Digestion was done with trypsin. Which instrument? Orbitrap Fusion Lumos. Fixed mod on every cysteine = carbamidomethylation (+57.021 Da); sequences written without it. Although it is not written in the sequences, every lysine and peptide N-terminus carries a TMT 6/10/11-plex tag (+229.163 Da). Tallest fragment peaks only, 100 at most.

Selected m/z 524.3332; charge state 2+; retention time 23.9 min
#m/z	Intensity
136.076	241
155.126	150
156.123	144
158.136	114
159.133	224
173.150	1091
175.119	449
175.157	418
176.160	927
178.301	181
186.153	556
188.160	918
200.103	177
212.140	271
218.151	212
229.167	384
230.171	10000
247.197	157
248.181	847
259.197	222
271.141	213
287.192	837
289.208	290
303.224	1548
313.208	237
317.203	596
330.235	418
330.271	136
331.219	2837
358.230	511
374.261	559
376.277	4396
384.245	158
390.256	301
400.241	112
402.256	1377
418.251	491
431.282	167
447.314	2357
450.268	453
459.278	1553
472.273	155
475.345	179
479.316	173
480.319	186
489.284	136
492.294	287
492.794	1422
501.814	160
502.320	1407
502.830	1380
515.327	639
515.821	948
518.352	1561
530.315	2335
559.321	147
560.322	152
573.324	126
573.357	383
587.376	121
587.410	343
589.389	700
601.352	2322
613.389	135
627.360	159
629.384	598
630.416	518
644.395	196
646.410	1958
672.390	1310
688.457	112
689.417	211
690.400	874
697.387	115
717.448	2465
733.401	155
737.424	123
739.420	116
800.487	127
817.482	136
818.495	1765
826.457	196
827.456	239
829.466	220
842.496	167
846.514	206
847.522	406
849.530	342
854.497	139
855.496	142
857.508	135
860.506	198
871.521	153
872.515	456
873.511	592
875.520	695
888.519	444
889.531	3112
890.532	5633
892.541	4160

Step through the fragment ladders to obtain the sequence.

With m/z 524.3332 and charge 2+, the precursor has a neutral mass of 1046.652 Da.

For the y series, read from the C-terminus and start from water plus a proton (19.018):
y1 376.277: +357.259 = K(+229.16)
y2 447.314: +71.037 = A
y3 518.352: +71.038 = A
y4 589.389: +71.037 = A
y5 646.410: +57.021 = G
y6 717.448: +71.038 = A
Intact peptide (MH+) less the final y ion: 330.21 = T with the terminal +229.16

Start at 1.007 (a proton) and follow the b series from the N-terminus:
b1 331.219: +330.212 = T with the terminal +229.16
b2 402.256: +71.037 = A
b3 459.278: +57.022 = G
b4 530.315: +71.037 = A
b5 601.352: +71.037 = A
b6 672.390: +71.038 = A
Spacing between the final b ion and MH+ minus water: 357.26 = K(+229.16)

Matched peptide: TAGAAAK. Calculated mass: 1046.649 Da.

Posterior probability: 0.99
Annotation: 376.277 y1, 447.314 y2, 518.352 y3, 589.389 y4, 646.410 y5, 717.448 y6, 331.219 b1, 402.256 b2, 459.278 b3, 530.315 b4, 601.352 b5, 672.390 b6, 629.384 y5-NH3, 384.245 b2-H2O, 303.224 a1, 374.261 a2, 431.282 a3, 502.320 a4, 573.357 a5, 644.395 a6, 515.327 p-H2O++, 515.821 p-NH3++, 200.103 AGA internal, 271.141 AGAA internal, 230.171 intact tag